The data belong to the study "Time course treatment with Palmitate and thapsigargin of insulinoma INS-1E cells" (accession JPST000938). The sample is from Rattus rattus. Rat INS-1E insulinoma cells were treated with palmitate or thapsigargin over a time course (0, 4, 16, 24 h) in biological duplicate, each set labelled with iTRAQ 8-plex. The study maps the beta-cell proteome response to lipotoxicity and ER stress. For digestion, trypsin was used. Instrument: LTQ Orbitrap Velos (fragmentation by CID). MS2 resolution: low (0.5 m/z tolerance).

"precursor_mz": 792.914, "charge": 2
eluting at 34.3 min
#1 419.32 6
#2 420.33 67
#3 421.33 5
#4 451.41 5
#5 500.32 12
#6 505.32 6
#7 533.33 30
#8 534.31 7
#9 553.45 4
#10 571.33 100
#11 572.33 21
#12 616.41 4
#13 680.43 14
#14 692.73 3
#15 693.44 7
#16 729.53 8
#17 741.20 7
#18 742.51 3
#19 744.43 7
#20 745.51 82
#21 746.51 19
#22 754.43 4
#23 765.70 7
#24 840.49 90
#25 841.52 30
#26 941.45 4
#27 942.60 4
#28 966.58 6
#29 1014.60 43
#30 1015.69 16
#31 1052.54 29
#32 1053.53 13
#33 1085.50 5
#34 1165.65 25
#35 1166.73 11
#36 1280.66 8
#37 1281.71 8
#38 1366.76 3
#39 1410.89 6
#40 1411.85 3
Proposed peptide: [iTRAQ8plex]-DLPDGPDAPIDR - near certain
Intensity explained: 85%; Backbone bonds with an ion: 6 of 11; Precursor neutral mass: 1583.813 Da
Ion assignments: b1 (420.33), b1 isotope (421.33), y4 (500.32), a2 (505.32), b2 (533.33), b2 isotope (534.31), y5-H2O (553.45), y5 (571.33), y5 isotope (572.33), b4 (745.51), b4 isotope (746.51), y8 (840.49), y8 isotope (841.52), b7 (1014.60), b7 isotope (1015.69), y10 (1052.54), y10 isotope (1053.53), b8 (1085.50), y11 (1165.65), y11 isotope (1166.73), b11 (1410.89), b11 isotope (1411.85)